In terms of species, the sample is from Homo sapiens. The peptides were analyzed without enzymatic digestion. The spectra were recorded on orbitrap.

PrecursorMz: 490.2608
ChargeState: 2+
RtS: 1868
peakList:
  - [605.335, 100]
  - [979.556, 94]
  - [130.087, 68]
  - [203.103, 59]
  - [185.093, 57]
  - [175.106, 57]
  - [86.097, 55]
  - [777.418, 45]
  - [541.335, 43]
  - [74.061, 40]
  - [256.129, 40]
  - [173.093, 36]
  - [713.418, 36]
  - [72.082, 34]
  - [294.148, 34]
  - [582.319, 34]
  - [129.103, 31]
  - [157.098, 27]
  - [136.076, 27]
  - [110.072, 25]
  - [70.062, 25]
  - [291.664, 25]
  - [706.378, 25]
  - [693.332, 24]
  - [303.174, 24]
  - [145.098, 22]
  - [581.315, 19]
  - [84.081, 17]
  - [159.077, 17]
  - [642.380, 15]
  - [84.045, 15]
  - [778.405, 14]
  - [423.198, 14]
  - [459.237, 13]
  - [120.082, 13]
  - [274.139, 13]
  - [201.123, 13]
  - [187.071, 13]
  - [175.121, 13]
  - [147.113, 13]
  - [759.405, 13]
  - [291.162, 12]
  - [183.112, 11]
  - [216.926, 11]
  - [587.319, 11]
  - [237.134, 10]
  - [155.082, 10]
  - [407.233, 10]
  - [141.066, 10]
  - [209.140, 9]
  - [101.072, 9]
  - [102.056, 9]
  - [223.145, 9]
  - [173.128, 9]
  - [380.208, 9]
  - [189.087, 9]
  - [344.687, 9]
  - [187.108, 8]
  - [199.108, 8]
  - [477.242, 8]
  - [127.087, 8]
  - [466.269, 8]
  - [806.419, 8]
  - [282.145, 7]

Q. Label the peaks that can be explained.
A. 147.11 -> y1, 294.15 -> y2, 407.23 -> y3, 605.34 -> y5, 303.17 -> y5 2+, 706.38 -> y6, 777.42 -> y7, 203.10 -> b2, 274.14 -> b3, 129.10 -> y1-H2O, 130.09 -> y1-NH3, 541.34 -> y5-CH4SO, 587.32 -> y5-H2O, 642.38 -> y6-CH4SO, 344.69 -> y6-H2O 2+, 713.42 -> y7-CH4SO, 759.41 -> y7-H2O, 380.21 -> y7-H2O 2+, 185.09 -> b2-H2O, 256.13 -> b3-H2O, 74.06 -> a1, 175.11 -> a2, 145.10 -> int. TA-CO, 155.08 -> int. TA-H2O, 173.09 -> int. TA, 199.11 -> int. TP, 84.08 -> imm(K-NH3), 86.10 -> imm(L/I)

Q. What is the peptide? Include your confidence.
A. TTATPTIM(ox)K (confidence 99%)

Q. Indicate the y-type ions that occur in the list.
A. y1, y2, y3, y5, y6 and y7.

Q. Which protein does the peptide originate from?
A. Protein Smaug homolog 1 (SAMD4A, Q9UPU9), residues 627 to 635.

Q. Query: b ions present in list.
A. b2 and b3.

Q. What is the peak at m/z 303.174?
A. For m/z 303.174, the assignment is y5 2+: the last 5 residues (PTIMK), charge 2+.